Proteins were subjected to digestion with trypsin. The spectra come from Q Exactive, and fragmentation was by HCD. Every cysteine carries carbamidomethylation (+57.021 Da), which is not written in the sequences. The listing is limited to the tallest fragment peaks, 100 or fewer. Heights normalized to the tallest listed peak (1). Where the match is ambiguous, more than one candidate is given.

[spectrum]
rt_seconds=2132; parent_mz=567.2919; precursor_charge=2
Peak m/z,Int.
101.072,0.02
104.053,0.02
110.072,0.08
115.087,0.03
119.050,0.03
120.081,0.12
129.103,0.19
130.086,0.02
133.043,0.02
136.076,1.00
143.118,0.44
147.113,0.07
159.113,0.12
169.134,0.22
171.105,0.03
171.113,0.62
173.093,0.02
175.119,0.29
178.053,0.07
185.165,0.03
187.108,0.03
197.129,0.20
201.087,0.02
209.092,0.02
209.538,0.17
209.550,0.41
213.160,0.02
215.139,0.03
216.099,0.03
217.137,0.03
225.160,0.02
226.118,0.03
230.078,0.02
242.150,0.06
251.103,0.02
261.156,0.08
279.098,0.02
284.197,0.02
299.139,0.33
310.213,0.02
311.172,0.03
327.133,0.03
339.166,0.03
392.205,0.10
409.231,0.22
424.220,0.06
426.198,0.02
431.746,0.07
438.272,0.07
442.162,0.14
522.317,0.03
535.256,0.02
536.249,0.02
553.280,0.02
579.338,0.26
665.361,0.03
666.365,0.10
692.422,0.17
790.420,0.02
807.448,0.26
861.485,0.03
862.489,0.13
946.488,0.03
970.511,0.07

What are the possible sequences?
YYDLGLPHR (very high)

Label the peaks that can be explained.
136.076 [imm. Y], 171.113 [int LG], 143.118 [int LG-CO], 299.139 [a2], 175.119 [y1], 807.448 [y7], 579.338 [y5], 409.231 [y3], 692.422 [y6], 442.162 [b3], 392.205 [y3-NH3], 110.072 [imm. H], 970.511 [y8], 327.133 [b2], 522.317 [y4], 279.098 [int YD], 790.420 [y7-NH3], 251.103 [int YD-CO], 284.197 [int LGL]

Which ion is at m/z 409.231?
The signal at m/z 409.231 is annotated y3: the last 3 residues (PHR), charge 1+.

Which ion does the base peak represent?
The peak at m/z 136.076 is the ion imm. Y, which here means the immonium ion of tyrosine.